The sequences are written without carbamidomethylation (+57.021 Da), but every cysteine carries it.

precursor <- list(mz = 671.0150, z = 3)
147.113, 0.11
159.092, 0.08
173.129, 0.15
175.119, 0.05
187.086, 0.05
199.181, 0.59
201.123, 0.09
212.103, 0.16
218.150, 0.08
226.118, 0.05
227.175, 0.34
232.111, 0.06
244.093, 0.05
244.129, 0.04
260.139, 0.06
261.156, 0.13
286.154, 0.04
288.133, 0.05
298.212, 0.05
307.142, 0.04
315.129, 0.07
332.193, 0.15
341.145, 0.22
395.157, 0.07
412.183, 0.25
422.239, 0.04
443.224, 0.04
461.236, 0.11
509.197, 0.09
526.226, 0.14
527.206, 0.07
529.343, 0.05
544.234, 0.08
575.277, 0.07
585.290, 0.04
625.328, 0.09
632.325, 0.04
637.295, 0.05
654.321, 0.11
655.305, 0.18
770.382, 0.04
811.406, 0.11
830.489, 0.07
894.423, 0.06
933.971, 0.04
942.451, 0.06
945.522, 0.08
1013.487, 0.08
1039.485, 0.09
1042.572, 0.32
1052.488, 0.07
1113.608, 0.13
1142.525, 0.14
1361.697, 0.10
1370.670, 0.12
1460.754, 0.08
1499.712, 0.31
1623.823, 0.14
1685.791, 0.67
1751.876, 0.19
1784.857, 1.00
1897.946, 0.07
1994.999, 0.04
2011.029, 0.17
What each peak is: 147.113 (y1) | 159.092 (W immonium) | 199.181 (a2) | 201.123 (y2-NH3) | 218.150 (y2) | 227.175 (b2) | 286.154 (int VW) | 422.239 (y4) | 770.382 (y7) | 1370.670 (y12) | 1499.712 (y13) | 1685.791 (y14) | 1784.857 (y15) | 1897.946 (y16) | 2011.029 (precursor)
Candidate peptides:
1. LIVWELTRDDANYGFAK | 99%
Mods: none; Theoretical neutral mass: 2010.0211 Da; Mass error: +1.0 ppm; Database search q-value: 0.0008; From protein: Small ribosomal subunit protein RACK1 (NEMVEDRAFT_v1g167953, A7S9A5); Residues whose order the peaks leave open: L6-D10, A11-Y13, G14-F15

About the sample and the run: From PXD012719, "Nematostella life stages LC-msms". Sample origin: Nematostella vectensis. Protease: trypsin. Instrument of acquisition: Q Exactive. Note that fragments of known charge are reported as if singly charged.